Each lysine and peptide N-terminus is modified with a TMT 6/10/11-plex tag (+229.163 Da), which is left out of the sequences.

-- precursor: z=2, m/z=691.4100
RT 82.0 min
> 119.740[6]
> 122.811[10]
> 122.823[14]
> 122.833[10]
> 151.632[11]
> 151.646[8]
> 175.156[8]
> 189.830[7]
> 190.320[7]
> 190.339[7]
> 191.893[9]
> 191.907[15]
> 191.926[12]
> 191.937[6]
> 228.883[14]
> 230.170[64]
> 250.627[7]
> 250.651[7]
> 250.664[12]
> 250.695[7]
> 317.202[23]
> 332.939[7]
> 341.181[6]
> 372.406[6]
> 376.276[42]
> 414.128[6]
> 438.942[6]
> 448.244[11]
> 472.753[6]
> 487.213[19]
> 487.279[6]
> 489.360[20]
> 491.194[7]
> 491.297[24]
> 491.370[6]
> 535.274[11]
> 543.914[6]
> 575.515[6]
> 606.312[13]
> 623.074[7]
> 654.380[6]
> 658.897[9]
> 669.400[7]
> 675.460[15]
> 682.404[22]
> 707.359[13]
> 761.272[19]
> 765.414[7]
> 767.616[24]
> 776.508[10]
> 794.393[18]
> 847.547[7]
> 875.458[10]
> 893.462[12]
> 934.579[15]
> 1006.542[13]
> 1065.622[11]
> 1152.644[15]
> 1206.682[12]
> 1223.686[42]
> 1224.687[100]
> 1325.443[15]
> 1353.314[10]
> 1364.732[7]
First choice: SMSATSVLK (very strong, 99%)
Formula: C54[13C]8H110N12[15N]2O18S; Mass error: +0.2 ppm; Intensity explained: 37%; Bonds covered: 8 of 8; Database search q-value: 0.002; Species: Lacticaseibacillus rhamnosus; Precursor neutral mass: 1380.805 Da
Fragment assignments: 376.276 y1; 489.360 y2; 675.460 y4; 776.508 y5; 847.547 y6; 934.579 y7; 1065.622 y8; 317.202 b1; 448.244 b2; 535.274 b3; 606.312 b4; 707.359 b5; 794.393 b6; 893.462 b7; 1006.542 b8; 875.458 b7-H2O; 682.404 prec-H2O++; 230.170 intact tag

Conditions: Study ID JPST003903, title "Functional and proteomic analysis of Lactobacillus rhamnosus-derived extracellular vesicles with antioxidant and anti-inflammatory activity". The sample analysed here came from Lacticaseibacillus rhamnosus. The peptides result from digestion with trypsin. The experiment used HCD for fragmentation.